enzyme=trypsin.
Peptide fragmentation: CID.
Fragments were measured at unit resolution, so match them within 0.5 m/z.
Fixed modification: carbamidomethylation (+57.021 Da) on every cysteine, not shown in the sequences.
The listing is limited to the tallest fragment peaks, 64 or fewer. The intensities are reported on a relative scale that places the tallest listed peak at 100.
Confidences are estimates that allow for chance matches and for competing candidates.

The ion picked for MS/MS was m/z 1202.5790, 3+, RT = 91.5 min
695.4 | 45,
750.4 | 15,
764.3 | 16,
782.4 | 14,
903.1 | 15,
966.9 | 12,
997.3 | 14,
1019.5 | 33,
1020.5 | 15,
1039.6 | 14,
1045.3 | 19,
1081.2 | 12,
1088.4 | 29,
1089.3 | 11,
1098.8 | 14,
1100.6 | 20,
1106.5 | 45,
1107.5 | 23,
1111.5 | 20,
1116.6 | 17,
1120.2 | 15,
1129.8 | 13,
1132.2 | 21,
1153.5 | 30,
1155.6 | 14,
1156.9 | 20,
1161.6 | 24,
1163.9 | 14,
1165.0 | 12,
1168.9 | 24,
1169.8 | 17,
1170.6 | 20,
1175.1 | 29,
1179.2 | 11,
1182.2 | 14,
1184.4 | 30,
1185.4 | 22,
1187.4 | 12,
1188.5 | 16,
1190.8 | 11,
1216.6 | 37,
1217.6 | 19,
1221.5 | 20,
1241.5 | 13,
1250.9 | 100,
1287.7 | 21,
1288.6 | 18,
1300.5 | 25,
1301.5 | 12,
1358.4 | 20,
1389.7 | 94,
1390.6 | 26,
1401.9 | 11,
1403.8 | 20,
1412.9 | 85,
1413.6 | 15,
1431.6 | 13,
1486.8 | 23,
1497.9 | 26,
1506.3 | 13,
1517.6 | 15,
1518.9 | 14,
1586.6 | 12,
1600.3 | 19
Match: LSFGTEFPGAVNPLDGAQWTQPASDGTYQYFIK, probability 0.90
Modifications: none | Theoretical neutral mass: 3604.7151 Da | Error: +0.0 ppm | Explained intensity: 49% | Backbone bonds with an ion: 10 of 32 | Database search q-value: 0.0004 | Measured neutral mass: 3604.715 Da | Stretches of unproven order: L1-F7, P8-V11, N12-A17, W19-T20, P22-A23, S24-D25, G26-Q29, F31-K33
What each peak is:
m/z 695.4: y12++
m/z 764.3: b7-H2O
m/z 782.4: b7
m/z 903.1: y15++
m/z 966.9: y16++
m/z 1019.5: y8
m/z 1020.5: y8 M+1
m/z 1045.3: b20++
m/z 1088.4: y19++ or b11-H2O
m/z 1106.5: b11
m/z 1107.5: b11 M+1
m/z 1184.4: b23-H2O++ or y21-H2O++
m/z 1221.5: y10
m/z 1250.9: y22++
m/z 1300.5: y23++ or b13-NH3
m/z 1389.7: y12
m/z 1390.6: y12 M+1
m/z 1412.9: y26++
m/z 1413.6: b14-NH3
m/z 1517.6: y13
m/z 1518.9: b29++
m/z 1600.3: b30++